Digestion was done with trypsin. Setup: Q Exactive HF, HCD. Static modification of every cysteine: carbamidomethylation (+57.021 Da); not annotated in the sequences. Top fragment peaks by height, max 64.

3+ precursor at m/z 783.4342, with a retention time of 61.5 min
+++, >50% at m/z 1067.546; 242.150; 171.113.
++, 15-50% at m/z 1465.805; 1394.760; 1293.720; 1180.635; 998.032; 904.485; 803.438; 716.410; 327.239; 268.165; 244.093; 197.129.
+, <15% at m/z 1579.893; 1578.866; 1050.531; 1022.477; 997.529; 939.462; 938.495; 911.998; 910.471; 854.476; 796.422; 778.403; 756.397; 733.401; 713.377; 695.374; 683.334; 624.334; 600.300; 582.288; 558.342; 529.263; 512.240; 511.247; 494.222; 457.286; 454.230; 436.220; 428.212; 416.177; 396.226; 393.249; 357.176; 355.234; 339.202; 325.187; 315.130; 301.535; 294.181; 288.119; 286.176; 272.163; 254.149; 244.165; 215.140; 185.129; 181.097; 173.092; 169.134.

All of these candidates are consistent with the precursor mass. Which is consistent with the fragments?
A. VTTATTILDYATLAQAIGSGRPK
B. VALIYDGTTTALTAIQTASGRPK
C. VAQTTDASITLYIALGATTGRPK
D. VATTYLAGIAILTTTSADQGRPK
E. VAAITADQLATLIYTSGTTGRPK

Result: E, VAAITADQLATLIYTSGTTGRPK. A count of matched b and y ions gives 2 for A, 4 for B, 4 for C, 4 for D and 17 for E.

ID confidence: firm
Explained peaks:
ion	m/z
b2	171.113
int TA	173.092
int AI	185.129
int IT-H2O	197.129
int IT	215.140
b3	242.150
int DQ	244.093
y2	244.165
int AIT-H2O	268.165
int AIT	286.176
int TAD	288.119
int ADQ	315.130
a4	327.239
b4	355.234
int DQL	357.176
int TADQ	416.177
int ADQL	428.212
y4	457.286
y5	558.342
b7-H2O	624.334
y7	716.410
y14 2+	733.401
y8	803.438
y9	904.485
y18-NH3 2+	938.495
y19 2+	997.529
y19 2+ iso1	998.032
y10-NH3	1050.531
y10	1067.546
y11	1180.635
y12	1293.720
y13	1394.760
y14	1465.805
y15	1578.866